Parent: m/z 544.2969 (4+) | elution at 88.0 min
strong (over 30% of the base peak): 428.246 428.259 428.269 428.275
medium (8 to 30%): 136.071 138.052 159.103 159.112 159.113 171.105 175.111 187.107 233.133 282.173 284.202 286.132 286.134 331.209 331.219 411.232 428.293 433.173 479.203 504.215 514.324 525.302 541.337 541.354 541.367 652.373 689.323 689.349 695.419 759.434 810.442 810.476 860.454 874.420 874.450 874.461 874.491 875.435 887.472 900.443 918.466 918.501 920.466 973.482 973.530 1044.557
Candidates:
1. SVYEPLATGLVAVDAM[Oxidation]IPVGR (probable, 90%)
PTMs: oxidation on M16
Formula: C97H160N24O30S
Monoisotopic mass: 2173.1453 Da
Precursor mass error: +6.1 ppm
Share of listed intensity explained: 30%
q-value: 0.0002
Protein match: ATP synthase subunit alpha, chloroplastic (atpA, P26526)
Residues: 142-162
Order not fixed by the main ion series: S1-V2, Y3-L6, A7-G9, L10-V11, A15-M16, V19-R21
Matched peaks:
  331.209 y3
  428.259 y4
  541.354 y5
  759.434 y7
  874.450 y8
  973.530 y9
  1044.557 y10
  187.107 b2
  689.349 b6
  918.466 b9
  411.232 y4-NH3
  695.419 y7-CH4SO
  900.443 b9-H2O
  159.113 a2

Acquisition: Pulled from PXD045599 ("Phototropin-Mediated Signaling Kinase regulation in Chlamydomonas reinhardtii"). Organism of origin: Chlamydomonas reinhardtii. For digestion, trypsin was used. Source instrument: TripleTOF 5600.